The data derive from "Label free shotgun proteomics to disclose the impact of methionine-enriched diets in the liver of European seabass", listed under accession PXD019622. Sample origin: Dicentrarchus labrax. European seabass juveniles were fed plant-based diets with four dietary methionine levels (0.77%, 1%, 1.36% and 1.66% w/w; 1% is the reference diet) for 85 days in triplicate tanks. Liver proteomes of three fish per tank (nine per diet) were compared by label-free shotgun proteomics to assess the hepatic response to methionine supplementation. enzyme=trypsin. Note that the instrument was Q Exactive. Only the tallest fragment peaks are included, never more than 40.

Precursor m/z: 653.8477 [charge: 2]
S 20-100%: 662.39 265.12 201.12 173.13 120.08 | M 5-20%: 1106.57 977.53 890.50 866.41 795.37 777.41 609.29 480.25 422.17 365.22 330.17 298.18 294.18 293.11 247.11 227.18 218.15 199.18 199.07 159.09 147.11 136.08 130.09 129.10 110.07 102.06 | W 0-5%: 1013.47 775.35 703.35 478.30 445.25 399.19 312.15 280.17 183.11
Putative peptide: SLESLDPSLFAK
Certainty: near certain
Other candidates: none close
Modified residues: none; Monoisotopic mass: 1305.6816 Da; Error: -0.6 ppm; Share of listed intensity explained: 72%; Bond coverage: 9 of 11; Neutral mass: 1305.681 Da; Order not fixed by the main ion series: S1-L2, P7-S8
What each peak is: imm. E (102.06) | imm. F (120.08) | y1-H2O (129.10) | y1-NH3 (130.09) | y1 (147.11) | a2 (173.13) | b2-H2O (183.11) | b2 (201.12) | y2 (218.15) | PSL-H2O internal (280.17) | PSL internal (298.18) | b3-H2O (312.15) | b3 (330.17) | y3 (365.22) | b4-H2O (399.19) | PSLF internal (445.25) | y4 (478.30) | y6 (662.39) | y7 (777.41) | y8 (890.50) | y9 (977.53) | y10 (1106.57)